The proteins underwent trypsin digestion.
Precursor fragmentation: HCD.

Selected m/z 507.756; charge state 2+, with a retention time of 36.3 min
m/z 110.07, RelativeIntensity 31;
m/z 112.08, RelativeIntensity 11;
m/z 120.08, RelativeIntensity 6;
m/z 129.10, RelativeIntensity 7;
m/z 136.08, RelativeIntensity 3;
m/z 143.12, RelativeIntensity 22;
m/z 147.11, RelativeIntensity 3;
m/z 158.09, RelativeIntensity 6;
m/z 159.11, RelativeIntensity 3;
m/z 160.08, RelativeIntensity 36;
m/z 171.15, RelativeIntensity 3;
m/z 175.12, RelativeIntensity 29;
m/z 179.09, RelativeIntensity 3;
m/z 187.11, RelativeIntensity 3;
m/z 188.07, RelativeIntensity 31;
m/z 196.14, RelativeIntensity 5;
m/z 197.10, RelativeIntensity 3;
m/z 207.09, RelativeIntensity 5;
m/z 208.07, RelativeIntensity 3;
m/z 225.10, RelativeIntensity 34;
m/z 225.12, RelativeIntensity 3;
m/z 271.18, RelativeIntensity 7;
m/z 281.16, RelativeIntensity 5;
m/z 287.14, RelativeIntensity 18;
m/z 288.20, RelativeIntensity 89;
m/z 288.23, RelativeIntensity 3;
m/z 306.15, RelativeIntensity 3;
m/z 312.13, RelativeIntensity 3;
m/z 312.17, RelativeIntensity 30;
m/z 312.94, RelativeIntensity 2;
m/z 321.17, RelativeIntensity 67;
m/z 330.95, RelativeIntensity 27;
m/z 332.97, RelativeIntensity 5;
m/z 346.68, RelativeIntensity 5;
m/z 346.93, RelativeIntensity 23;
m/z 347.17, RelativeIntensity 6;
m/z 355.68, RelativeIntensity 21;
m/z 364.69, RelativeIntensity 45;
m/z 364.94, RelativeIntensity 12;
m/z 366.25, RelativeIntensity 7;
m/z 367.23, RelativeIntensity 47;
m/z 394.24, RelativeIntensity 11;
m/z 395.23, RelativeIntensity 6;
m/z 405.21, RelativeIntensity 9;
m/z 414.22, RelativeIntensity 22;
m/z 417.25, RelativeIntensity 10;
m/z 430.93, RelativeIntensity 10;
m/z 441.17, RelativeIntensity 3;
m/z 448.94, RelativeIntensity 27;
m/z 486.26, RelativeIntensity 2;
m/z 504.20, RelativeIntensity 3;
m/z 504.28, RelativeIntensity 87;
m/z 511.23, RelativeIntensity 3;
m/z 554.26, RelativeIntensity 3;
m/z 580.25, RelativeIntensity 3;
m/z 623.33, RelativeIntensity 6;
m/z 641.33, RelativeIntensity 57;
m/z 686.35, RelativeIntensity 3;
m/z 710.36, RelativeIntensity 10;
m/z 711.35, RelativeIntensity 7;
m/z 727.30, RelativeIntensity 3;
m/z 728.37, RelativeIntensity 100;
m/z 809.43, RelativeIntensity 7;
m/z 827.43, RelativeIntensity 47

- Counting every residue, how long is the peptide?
  8 residues long.

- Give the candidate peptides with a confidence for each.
  (ac)-MISHSELR
P(correct): 99%

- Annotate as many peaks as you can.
  - y6+, 728.37
- y2+, 288.20
- y4+, 504.28
- y5++, 321.17
- y5+, 641.33
- y6++, 364.69
- internal SH, 225.10
- immonium H, 110.07
- y5-H2O++, 312.17
- y1+, 175.12
- y6-H2O++, 355.68
- b2+, 287.14
- y3+, 417.25
- y2-NH3+, 271.18
- y5-H2O+, 623.33
- y1-NH3+, 158.09
- internal SH-H2O, 207.09
- internal SHS, 312.13
- internal SH-CO, 197.10
- internal SHSE, 441.17
- b4+, 511.23
- b5-H2O+, 580.25
- b6+, 727.30
- y4-H2O+, 486.26

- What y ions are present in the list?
  y1, y2, y3, y4, y5 and y6.